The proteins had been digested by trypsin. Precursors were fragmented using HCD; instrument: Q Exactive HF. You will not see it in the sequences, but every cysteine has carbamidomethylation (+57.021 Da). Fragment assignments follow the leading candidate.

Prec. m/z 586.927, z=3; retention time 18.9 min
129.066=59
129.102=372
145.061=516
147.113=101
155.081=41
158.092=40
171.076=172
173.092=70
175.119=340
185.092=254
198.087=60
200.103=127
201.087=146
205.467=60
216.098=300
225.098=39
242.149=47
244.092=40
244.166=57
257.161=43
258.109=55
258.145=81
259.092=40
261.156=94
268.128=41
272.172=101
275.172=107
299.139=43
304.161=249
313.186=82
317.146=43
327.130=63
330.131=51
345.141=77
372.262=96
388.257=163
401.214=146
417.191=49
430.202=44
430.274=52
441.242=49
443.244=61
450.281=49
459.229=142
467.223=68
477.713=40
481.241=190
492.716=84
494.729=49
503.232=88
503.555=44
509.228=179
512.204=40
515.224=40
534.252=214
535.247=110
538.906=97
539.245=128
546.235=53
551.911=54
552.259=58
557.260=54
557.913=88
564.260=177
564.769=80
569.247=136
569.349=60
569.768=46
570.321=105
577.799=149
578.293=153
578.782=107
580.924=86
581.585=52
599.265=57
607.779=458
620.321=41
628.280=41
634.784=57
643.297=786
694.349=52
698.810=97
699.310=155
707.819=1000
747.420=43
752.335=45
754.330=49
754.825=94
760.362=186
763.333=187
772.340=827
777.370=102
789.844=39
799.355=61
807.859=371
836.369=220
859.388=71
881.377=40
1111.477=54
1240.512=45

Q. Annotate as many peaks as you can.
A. y1 +R = 175.119 | y2 +E = 304.161 | y4 +TE = 534.252 | y7^2 +RQD = 467.223 | y9^2 +GH = 564.260 | y10^2 +S = 607.779 | y11^2 +A = 643.297 | y12^2 +E = 707.819 | y13^2 +E = 772.340 | y14^2 +A = 807.859 | y14^3 = 538.906 | y15^2 +G = 836.369 | y15^3 = 557.913 | b2 +SG = 145.061 | b3 +A = 216.098 | b4 +E = 345.141 | y1-NH3 = 158.092 | y10-NH3^2 = 599.265 | y11-NH3^2 = 634.784 | y12-H2O^2 = 698.810 | y12-NH3^2 = 699.310 | y13-H2O^2 = 763.333 | b3-H2O = 198.087 | b4-H2O = 327.130 | a4 = 317.146 | p-H2O^3 = 580.924 | int(GA) = 129.066 | int(AE-CO) = 173.092 | int(AE) = 201.087 | int(QD) = 244.092 | int(GAE) = 258.109 | int(EE) = 259.092 | int(AEE) = 330.131 | y14^3 M+1 = 539.245

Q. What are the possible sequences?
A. SGAEEASGHRQDTEER
Confidence: 0.99